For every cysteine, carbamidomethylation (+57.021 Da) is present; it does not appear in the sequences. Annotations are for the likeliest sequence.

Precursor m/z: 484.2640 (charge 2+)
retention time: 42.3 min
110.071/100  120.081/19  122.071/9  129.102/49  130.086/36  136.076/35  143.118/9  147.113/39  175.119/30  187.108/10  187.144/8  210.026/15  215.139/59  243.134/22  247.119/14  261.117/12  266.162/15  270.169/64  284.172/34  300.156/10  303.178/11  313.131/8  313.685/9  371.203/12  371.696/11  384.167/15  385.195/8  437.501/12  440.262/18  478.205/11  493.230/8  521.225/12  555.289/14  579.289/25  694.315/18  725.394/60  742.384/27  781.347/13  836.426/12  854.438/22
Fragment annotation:
* 147.113 = y1 +K
* 284.172 = y2 +H
* 440.262 = y4 +GV
* 555.289 = y5 +D
* 725.394 = y7 +GL
* 854.438 = y8 +E
* 243.134 = b2 +LE
* 300.156 = b3 +G
* 129.102 = y1-H2O
* 130.086 = y1-NH3
* 266.162 = y2-H2O
* 836.426 = y8-H2O
* 215.139 = a2
* 110.071 = H immonium
Plausible peptides:
1. LEGLDGVHK	0.99
Chemical formula: C42H70N12O14
Monoisotopic mass: 966.5134 Da
Matched intensity: 53%
Backbone bonds with an ion: 7 of 8
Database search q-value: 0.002
Species: Dehalobacter restrictus
Precursor neutral mass: 966.513 Da
Peptide ends: one end was not made by the enzyme
Order not fixed by the main ion series: G6-V7

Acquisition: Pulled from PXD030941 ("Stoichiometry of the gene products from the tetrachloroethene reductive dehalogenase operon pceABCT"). Source organism: Dehalobacter restrictus. Proteins were proteolysed with trypsin. The instrument in this experiment was Orbitrap Exploris 480; ions were fragmented by HCD.